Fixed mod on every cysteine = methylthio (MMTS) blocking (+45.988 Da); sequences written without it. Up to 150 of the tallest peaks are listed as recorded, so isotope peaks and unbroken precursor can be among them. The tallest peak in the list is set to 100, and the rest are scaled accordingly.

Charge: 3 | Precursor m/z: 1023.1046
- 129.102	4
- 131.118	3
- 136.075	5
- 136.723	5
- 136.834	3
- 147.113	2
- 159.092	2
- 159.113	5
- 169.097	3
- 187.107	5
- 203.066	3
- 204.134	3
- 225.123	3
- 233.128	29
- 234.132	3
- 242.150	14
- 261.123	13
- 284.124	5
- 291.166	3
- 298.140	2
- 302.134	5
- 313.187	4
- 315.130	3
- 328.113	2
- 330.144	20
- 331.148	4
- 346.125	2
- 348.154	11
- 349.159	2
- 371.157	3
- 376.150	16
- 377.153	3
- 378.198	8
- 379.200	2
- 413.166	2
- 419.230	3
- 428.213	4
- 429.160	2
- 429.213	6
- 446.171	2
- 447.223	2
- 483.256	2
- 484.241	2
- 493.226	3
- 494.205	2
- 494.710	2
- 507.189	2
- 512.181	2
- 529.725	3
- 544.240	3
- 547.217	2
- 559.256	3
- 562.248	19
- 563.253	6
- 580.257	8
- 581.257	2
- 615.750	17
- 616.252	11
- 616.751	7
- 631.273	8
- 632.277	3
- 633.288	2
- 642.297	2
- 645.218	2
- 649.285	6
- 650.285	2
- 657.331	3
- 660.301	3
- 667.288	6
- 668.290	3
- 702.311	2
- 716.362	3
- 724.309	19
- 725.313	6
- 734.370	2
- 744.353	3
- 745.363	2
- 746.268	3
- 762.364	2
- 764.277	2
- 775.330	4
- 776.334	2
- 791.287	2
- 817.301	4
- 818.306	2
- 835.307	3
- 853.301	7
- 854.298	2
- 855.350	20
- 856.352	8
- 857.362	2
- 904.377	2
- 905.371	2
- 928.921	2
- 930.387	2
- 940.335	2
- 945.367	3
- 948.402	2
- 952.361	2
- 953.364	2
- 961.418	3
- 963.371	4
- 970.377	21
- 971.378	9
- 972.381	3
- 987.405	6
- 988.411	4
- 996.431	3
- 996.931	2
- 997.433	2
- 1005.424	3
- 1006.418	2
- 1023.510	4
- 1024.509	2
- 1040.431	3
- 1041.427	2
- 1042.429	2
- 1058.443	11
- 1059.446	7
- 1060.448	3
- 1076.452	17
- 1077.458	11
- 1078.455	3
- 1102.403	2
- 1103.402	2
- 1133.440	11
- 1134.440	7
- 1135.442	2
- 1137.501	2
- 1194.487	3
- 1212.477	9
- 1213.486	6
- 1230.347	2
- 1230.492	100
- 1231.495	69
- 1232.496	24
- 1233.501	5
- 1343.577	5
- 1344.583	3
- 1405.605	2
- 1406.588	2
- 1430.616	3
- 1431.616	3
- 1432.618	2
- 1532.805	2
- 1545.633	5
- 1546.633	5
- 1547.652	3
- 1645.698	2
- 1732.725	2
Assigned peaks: 147.11 (y1); 204.13 (y2); 291.17 (y3); 378.20 (y4); 493.23 (y5); 580.26 (y6); 667.29 (y7); 724.31 (y8); 855.35 (y9); 970.38 (y10); 1133.44 (y11); 1230.49 (y12); 615.75 (y12++); 1343.58 (y13); 1430.62 (y14); 1545.63 (y15); 996.43 (y19++); 242.15 (b2); 313.19 (b3); 428.21 (b4); 559.26 (b5); 660.30 (b6); 775.33 (b7); 904.38 (b8); 1005.42 (b9); 1076.45 (b10); 129.10 (y1-H2O); 187.11 (y2-NH3); 562.25 (y6-H2O); 952.36 (y10-H2O); 1212.48 (y12-H2O); 225.12 (b2-NH3); 642.30 (b6-H2O); 987.41 (b9-H2O); 1058.44 (b10-H2O); 1405.61 (b13-H2O); 1406.59 (b13-NH3); 169.10 (internal AP); 203.07 (internal DS); 233.13 (internal PY-CO); 261.12 (internal PY); 284.12 (internal ETA-H2O); 302.13 (internal ETA); 315.13 (internal QAD); 328.11 (internal TDE-H2O); 330.14 (internal PYS-H2O); 346.13 (internal TDE); 348.15 (internal PYS); 376.15 (internal PYD); 446.17 (internal QADM); 447.22 (internal PYSV); 507.19 (internal PYDM); 649.29 (internal PYSVDS); 136.08 (immonium Y); 234.13 (internal PY-CO isotope); 331.15 (internal PYS-H2O isotope); 349.16 (internal PYS isotope); 377.15 (internal PYD isotope); 379.20 (y4 isotope); 563.25 (y6-H2O isotope); 581.26 (y6 isotope); 616.25 (y12++ isotope); 616.75 (y12++ 2nd isotope); 650.29 (internal PYSVDS isotope); 668.29 (y7 isotope); 725.31 (y8 isotope); 776.33 (b7 isotope); 856.35 (y9 isotope); 857.36 (y9 2nd isotope); 953.36 (y10-H2O isotope); 971.38 (y10 isotope); 972.38 (y10 2nd isotope); 988.41 (b9-H2O isotope); 996.93 (y19++ isotope); 997.43 (y19++ 2nd isotope); 1059.45 (b10-H2O isotope); 1060.45 (b10-H2O 2nd isotope); 1077.46 (b10 isotope); 1078.46 (b10 2nd isotope); 1134.44 (y11 isotope); 1135.44 (y11 2nd isotope); 1213.49 (y12-H2O isotope); 1231.50 (y12 isotope); 1232.50 (y12 2nd isotope); 1233.50 (y12 3rd isotope); 1344.58 (y13 isotope); 1431.62 (y14 isotope); 1432.62 (y14 2nd isotope); 1546.63 (y15 isotope)
Proposed peptide: IQADMTDETAPYSVDSLPYDMGSSDSSGK, probability 99%
PTMs: none; Molecular formula: C127H195N31O53S2; Calculated mass: 3066.2958 Da; Source protein: LysM domain-containing protein (AXG93_4448s1050, A0A176VD03); Residues: 1440-1468; Protein's organism: Marchantia polymorpha; Measured neutral mass: 3066.292 Da

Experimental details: The sample under study is from Marchantia polymorpha. Peptides were generated by digestion with trypsin. Acquisition details: instrument Orbitrap Exploris 480, fragmentation HCD.